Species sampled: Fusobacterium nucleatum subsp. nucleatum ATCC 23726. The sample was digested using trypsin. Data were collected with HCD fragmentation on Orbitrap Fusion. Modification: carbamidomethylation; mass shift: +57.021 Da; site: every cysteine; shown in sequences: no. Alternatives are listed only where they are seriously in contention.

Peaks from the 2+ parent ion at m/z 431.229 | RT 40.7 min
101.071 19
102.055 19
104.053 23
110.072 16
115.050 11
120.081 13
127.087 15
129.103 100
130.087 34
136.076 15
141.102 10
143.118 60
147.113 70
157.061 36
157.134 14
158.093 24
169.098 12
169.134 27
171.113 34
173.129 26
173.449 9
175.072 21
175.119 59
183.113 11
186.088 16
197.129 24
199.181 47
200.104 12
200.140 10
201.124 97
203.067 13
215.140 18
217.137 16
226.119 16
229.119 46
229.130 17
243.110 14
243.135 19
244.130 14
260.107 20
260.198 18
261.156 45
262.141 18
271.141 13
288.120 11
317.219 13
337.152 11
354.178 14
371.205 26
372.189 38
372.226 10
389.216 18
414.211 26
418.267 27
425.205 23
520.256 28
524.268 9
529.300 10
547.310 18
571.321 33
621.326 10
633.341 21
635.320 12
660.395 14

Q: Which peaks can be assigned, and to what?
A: {"y1-H2O": 129.10, "a2": 201.12, "y1": 147.11, "b2": 229.12, "y2": 261.16, "y3-NH3": 372.19, "y1-NH3": 130.09, "y4": 520.26, "y3-H2O": 371.21, "imm(M)": 104.05, "y5": 633.34, "imm(E)": 102.06, "imm(Q)": 101.07, "y3": 389.22, "y2-NH3": 244.13}

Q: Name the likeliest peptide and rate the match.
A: VELMQNK
Conf.: firm, 99%
Probably mixed in: SDIETGIK, 2+, precursor 431.73. Ions: b2 203.07, y2 260.20, y3 317.22, y4 418.27, y5 547.31, y6 660.40